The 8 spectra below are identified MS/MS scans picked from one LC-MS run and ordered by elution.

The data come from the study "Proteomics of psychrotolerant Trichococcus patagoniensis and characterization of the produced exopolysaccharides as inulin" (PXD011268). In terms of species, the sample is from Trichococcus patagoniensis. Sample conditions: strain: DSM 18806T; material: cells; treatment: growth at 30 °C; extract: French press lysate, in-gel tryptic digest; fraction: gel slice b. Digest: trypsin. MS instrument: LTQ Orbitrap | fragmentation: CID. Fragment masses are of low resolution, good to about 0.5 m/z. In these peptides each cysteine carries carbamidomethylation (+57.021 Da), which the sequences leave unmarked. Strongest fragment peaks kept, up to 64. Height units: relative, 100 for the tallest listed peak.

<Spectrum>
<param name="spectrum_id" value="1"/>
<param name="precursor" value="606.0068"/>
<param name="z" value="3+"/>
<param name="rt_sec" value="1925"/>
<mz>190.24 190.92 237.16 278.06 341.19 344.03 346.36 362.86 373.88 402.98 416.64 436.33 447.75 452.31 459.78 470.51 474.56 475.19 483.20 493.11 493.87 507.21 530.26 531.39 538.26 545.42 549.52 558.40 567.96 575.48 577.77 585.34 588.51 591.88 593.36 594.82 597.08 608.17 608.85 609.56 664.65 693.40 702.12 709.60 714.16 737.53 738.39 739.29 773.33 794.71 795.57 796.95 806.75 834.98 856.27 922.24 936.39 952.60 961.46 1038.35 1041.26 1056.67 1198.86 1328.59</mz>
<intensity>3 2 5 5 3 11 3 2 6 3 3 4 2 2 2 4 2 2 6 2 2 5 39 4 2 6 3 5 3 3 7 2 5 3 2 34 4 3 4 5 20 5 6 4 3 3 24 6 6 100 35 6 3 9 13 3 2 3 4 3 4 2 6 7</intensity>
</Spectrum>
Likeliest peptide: NILM(+15.99)IGPTGVGKTELTR - 99%
Peaks accounted for: 341.19 b3; 452.31 y8^2; 530.26 y15^3; 664.65 y13^2; 738.39 y14^2 or b7-NH3; 794.71 y15^2; 856.27 b8

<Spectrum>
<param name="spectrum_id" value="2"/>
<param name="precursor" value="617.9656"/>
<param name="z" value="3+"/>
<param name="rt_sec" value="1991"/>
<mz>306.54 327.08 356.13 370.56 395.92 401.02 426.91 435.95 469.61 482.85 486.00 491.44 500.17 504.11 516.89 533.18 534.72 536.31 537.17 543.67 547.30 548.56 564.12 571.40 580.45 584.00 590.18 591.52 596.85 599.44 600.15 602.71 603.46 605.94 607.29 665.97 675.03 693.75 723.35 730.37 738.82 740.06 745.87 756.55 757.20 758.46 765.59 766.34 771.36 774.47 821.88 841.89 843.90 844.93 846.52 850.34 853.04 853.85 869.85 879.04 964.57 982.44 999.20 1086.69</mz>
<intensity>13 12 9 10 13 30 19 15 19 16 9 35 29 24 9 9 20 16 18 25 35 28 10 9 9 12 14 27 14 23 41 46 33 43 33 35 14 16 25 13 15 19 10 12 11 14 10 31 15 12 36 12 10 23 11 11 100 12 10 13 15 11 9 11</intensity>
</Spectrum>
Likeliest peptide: FHAENGTLESYVEEVK - 99%
Peaks accounted for: 356.13 b3; 435.95 b8^2; 491.44 y8^2 or b9-H2O^2; 500.17 b9^2; 504.11 y4; 543.67 b10^2; 548.56 y9^2; 603.46 y5; 665.97 b12-H2O^2; 675.03 b12^2; 757.20 b7; 766.34 y6; 853.04 y15^2; 982.44 y8

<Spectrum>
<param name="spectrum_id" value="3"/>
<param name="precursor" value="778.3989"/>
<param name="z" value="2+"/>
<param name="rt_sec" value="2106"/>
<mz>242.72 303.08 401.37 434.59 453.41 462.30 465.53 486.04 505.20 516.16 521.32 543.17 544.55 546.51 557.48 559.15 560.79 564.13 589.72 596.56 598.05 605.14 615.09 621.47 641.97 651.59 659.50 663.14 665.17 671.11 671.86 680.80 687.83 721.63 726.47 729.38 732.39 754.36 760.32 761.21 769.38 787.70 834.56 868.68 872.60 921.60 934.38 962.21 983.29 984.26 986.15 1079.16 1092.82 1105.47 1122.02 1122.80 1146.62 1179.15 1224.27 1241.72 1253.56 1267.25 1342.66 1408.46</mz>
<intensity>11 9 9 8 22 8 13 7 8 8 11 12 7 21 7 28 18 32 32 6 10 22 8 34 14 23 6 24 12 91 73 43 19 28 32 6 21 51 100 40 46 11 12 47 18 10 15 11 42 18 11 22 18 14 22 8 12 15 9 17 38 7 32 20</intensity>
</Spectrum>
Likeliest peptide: NVTEEDIHALMVGK - 98%
Peaks accounted for: 303.08 y3; 434.59 y8^2; 505.20 b9^2; 621.47 y11^2; 721.63 y13^2; 769.38 p-H2O^2; 868.68 y8; 983.29 y9; 984.26 y9+i; 1105.47 b10-NH3; 1241.72 y11; 1253.56 b11; 1342.66 y12

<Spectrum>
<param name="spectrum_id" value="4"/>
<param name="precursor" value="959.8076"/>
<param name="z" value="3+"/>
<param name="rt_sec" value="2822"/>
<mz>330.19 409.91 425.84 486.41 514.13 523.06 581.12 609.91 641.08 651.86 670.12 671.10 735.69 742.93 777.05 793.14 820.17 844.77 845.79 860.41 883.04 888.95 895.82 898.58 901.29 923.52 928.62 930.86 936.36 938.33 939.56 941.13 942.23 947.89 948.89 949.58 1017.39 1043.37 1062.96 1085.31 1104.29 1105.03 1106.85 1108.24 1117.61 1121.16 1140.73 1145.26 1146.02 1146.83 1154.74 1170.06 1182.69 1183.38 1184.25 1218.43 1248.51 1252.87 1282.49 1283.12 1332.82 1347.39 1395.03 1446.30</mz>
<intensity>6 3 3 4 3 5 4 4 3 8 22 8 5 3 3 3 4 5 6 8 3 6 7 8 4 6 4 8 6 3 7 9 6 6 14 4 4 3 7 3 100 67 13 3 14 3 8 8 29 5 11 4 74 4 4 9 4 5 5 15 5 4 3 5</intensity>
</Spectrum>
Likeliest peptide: ALEEAGVPTISVEDVTGFPEMMDGRVK - 90%
Peaks accounted for: 514.13 b5; 670.12 b7; 671.10 b7+i; 948.89 y17^2; 1104.29 y20^2; 1182.69 y22^2; 1218.43 y23^2; 1248.51 y11-H2O; 1347.39 y25^2

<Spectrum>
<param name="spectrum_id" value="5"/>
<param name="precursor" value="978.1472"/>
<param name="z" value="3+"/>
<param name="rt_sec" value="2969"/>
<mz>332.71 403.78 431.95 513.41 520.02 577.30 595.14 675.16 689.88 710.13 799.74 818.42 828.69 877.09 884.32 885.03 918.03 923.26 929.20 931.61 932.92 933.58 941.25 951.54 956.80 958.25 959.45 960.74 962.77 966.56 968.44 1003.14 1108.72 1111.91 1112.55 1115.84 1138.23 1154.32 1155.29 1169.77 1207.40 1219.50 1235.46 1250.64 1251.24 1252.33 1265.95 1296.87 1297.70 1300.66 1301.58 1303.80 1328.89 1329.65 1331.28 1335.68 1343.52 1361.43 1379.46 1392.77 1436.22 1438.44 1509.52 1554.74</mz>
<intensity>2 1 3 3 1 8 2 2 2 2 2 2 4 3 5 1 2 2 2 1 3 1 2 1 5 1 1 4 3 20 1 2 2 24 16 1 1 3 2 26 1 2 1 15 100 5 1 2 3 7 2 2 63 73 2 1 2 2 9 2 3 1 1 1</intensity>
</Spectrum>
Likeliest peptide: FQGVYDPSVLTSVFGTGM(+15.99)NIYHEAGVK - 90%
Peaks accounted for: 577.30 b5-H2O; 710.13 b6; 929.20 y26^3; 1111.91 y21^2; 1169.77 y22^2; 1251.24 y23^2; 1300.66 y24^2; 1329.65 y25^2; 1392.77 y13

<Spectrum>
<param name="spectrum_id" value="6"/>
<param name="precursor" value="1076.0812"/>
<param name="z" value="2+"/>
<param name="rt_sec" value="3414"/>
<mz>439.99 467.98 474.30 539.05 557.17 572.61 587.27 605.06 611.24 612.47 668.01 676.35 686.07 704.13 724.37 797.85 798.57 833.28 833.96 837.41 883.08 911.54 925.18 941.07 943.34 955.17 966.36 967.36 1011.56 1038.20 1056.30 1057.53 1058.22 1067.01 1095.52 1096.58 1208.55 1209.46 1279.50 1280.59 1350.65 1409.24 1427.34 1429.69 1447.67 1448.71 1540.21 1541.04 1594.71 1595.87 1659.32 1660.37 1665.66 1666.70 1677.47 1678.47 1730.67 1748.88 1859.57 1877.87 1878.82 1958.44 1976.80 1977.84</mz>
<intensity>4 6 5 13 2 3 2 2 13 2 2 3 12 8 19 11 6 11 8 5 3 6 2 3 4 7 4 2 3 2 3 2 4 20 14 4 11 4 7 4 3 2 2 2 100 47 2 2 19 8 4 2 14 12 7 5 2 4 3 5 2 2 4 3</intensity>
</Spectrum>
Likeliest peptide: ELSGVAFPAAIEELLHAEVR - 99%
Peaks accounted for: 467.98 b5-H2O; 474.30 y4; 539.05 b6-H2O; 557.17 b6; 611.24 y5; 676.35 a7; 686.07 b7-H2O; 704.13 b7; 724.37 y6; 797.85 y14^2; 833.28 y15^2; 837.41 y7; 883.08 y16^2; 911.54 y17^2; 943.34 b10; 955.17 y18^2; 966.36 y8; 967.36 y8+i; 1011.56 y19^2; 1056.30 b11; 1067.01 p-H2O^2; 1095.52 y9; 1096.58 y9+i; 1208.55 y10; 1209.46 y10+i; 1279.50 y11; 1280.59 y11+i; 1350.65 y12; 1429.69 y13-H2O; 1447.67 y13; 1448.71 y13+i; 1594.71 y14; 1595.87 y14+i; 1665.66 y15; 1666.70 y15+i; 1748.88 b17; 1877.87 b18; 1878.82 b18+i; 1976.80 b19; 1977.84 b19+i

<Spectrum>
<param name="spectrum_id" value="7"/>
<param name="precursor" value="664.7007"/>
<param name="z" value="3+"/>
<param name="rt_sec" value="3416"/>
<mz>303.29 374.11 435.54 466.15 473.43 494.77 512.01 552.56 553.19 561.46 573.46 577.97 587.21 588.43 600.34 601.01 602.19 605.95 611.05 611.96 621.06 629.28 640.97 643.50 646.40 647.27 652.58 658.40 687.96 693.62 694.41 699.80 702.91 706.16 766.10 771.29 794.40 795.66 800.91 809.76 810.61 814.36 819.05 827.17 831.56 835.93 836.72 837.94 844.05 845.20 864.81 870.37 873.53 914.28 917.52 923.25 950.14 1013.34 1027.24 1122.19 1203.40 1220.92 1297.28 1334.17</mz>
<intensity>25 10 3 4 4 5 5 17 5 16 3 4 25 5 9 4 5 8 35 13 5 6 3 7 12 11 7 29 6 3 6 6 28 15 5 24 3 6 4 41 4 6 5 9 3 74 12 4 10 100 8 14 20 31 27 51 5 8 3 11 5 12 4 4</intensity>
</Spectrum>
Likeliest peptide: ASYPSTVLMTAVLANVAGVK - 99%
Peaks accounted for: 374.11 y4; 552.56 b11-H2O^2; 561.46 b11^2; 587.21 y6; 602.19 b12-H2O^2; 611.05 b12^2; 658.40 y7; 694.41 b14-H2O^2; 706.16 b7; 771.29 y8; 800.91 b16-H2O^2; 809.76 b16^2; 835.93 y17^2; 845.20 b17^2; 864.81 b18-H2O^2; 870.37 y9; 914.28 b19-H2O^2; 917.52 y18^2; 923.25 b19^2

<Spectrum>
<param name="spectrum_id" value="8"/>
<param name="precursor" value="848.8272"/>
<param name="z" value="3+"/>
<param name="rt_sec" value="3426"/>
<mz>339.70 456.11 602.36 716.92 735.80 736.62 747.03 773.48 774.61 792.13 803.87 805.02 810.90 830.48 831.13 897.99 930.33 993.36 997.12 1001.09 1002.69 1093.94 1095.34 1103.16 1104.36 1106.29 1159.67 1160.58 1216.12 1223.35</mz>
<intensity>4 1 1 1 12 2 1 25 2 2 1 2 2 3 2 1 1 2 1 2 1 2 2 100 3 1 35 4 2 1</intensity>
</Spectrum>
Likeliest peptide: IILPDATTLLNYQLNRFANIIK - 90%
Peaks accounted for: 735.80 y19^3; 773.48 y20^3; 1103.16 y19^2; 1159.67 y20^2; 1216.12 y21^2